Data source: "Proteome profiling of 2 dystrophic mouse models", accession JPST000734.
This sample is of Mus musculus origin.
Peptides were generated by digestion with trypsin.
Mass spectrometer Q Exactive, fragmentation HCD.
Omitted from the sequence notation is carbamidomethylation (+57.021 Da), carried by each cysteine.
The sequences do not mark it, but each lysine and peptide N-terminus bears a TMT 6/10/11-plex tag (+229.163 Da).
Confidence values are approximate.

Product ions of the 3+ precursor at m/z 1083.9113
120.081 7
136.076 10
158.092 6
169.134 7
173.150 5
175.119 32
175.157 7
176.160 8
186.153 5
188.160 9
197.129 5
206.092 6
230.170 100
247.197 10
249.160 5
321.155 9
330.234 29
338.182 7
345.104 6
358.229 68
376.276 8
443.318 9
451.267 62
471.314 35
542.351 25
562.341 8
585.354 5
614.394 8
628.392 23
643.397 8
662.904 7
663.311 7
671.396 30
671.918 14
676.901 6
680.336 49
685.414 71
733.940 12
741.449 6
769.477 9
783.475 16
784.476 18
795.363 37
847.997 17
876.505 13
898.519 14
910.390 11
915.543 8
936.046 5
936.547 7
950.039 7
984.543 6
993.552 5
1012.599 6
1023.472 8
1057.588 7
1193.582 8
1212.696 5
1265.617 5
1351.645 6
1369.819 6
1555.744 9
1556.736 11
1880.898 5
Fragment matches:
175.119,y1
338.182,y2
451.267,y3
680.336,y5
795.363,y6
910.390,y7
1023.472,y8
1193.582,y10
1351.645,y12
1555.744,y14
1880.898,y17
358.229,b1
471.314,b2
542.351,b3
671.396,b4
784.476,b5
898.519,b6
628.392,b7(2+)
1369.819,b8
685.414,b8(2+)
733.940,b9(2+)
783.475,b10(2+)
847.997,b11(2+)
876.505,b12(2+)
950.039,b13(2+)
993.552,b14(2+)
1057.588,b16(2+)
158.092,y1-NH3
321.155,y2-NH3
663.311,y5-NH3
676.901,b8-NH3(2+)
984.543,b14-H2O(2+)
330.234,a1
443.318,a2
643.397,a4
169.134,int(PV-CO)
197.129,int(PV)
345.104,int(DDN)
120.081,imm F
136.076,imm Y
230.170,cleaved tag
1556.736,y14+i
Peptide candidates: {"QLAELNKNPVEGFSAGLIDDNDLYR": "99%"}
Mods: only the fixed ones | Calculated mass: 3248.7083 Da | Share of listed intensity explained: 84% | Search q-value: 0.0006 | Source protein: Ubiquitin-conjugating enzyme E2 G1 (Ube2g1, P62254) | Protein positions: 13-37 | Protein's organism: Mus musculus | Measured neutral mass: 3248.712 Da